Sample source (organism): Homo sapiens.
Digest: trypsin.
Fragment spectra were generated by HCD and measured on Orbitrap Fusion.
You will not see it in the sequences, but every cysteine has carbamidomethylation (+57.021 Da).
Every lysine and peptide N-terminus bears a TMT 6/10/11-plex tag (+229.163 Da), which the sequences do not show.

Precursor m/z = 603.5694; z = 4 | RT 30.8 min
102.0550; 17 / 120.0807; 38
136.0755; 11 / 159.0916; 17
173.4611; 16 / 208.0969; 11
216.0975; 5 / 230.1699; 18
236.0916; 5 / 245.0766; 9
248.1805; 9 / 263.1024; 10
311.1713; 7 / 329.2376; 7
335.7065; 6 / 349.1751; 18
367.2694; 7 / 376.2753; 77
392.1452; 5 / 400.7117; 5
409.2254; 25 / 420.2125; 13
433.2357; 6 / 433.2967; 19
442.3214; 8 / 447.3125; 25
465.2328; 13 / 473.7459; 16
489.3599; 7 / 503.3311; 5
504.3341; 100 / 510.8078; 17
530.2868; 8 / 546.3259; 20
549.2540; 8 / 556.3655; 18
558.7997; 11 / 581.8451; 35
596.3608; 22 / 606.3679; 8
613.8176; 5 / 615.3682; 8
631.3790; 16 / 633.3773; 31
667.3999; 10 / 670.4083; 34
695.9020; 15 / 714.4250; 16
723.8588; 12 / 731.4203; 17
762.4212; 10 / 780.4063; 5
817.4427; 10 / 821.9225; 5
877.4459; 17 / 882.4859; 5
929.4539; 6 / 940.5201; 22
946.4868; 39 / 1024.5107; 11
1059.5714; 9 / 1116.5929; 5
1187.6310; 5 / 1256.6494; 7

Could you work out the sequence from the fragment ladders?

The 4+ precursor ion, m/z 603.5694, has neutral mass 2410.248 Da.

y ions read from the C-terminal end; the starting point is water plus a proton (19.018):
y1 376.2753: +357.2575 = K(+229.16)
y2 447.3125: +71.0372 = A
y3 504.3341: +57.0216 = G
y4 633.3773: +129.0432 = E
y5 762.4212: +129.0439 = E
y6 877.4459: +115.0247 = D
y7 1024.5107: +147.0648 = F
Subtracting the last y ion from MH+: 1386.75 = a stretch of undetermined residues

Reading from the N-terminal end, the b series starts at a proton (1.007):
b1 329.2376: +328.2303 = V with the terminal +229.16
b2 442.3214: +113.0838 = L/I
b3 556.3655: +114.0441 = N
b4 670.4083: +114.0428 = N
b5 817.4427: +147.0344 = M(+15.99)
b6 946.4868: +129.0441 = E
b7 1059.5714: +113.0846 = L/I
b8 1116.5929: +57.0215 = G
b9 1187.6310: +71.0381 = A

Given the precursor mass, the b ion at 1187.6310 and the y ion at 1024.5107 break bonds that are 200.12 apart: a gap that fits L/I + S, or T + V (order open)

Reading, N- to C-terminus: VLNNM(ox)ELGA<200.12>FDEEGAK (unresolved stretches are given as masses). L = Leu or Ile.

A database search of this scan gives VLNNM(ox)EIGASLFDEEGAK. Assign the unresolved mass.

The gap of 200.12 is SL, calculated 200.116.
Its calculated mass is 2410.246 Da, and the precursor gives 2410.248.

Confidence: very strong, 99%
Annotated peaks: 376.2753 -> y1, 447.3125 -> y2, 504.3341 -> y3, 633.3773 -> y4, 762.4212 -> y5, 877.4459 -> y6, 1024.5107 -> y7, 329.2376 -> b1, 442.3214 -> b2, 556.3655 -> b3, 670.4083 -> b4, 817.4427 -> b5, 946.4868 -> b6, 1059.5714 -> b7, 1116.5929 -> b8, 1187.6310 -> b9, 615.3682 -> y4-H2O, 882.4859 -> b6-CH4SO, 929.4539 -> b6-NH3, 1256.6494 -> b10-H2O, 216.0975 -> internal GAS, 245.0766 -> internal DE, 263.1024 -> internal FD, 392.1452 -> internal FDE, 102.0550 -> imm. E, 120.0807 -> imm. F, 230.1699 -> intact tag